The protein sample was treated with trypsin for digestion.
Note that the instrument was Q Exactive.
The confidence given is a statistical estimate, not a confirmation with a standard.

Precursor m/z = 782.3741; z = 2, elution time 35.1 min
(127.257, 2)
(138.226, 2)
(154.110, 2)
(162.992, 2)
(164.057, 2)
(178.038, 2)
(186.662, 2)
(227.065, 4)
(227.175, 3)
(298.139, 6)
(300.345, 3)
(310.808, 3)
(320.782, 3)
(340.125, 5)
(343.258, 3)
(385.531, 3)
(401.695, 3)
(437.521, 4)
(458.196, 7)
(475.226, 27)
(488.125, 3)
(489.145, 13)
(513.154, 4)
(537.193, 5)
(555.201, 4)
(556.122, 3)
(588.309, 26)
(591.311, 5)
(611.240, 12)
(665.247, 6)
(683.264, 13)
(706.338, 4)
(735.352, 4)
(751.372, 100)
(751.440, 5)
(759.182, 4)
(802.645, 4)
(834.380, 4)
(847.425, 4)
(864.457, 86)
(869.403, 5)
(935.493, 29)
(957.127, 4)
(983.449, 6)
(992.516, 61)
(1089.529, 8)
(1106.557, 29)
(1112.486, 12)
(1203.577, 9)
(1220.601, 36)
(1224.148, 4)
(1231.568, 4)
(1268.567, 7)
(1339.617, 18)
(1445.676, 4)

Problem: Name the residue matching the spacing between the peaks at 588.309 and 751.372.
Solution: Delta = 163.063; match: tyrosine (Y) (residue mass 163.063).

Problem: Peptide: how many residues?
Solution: 14 residues.

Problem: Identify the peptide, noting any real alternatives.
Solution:
1. EDVNNGAIYINGER (confidence 99%)

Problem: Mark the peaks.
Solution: 475.226 y4 | 588.309 y5 | 751.372 y6 | 864.457 y7 | 935.493 y8 | 992.516 y9 | 1106.557 y10 | 1220.601 y11 | 1089.529 b10 | 847.425 y7-NH3 | 227.065 b2-H2O | 555.201 b5-NH3 | 611.240 b6-H2O | 683.264 b7-NH3

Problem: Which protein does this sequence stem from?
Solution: Tyrosine--tRNA ligase (tyrS, Q99TD5), residues 373 to 386.

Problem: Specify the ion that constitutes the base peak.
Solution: m/z 751.372: y6, the last 6 residues (YINGER), charge 1+.

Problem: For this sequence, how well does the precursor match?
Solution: The error is +0.7 ppm, given a calculated m/z of 782.3735.

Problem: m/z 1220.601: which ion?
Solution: m/z 1220.601: y11, the last 11 residues (NNGAIYINGER), charge 1+.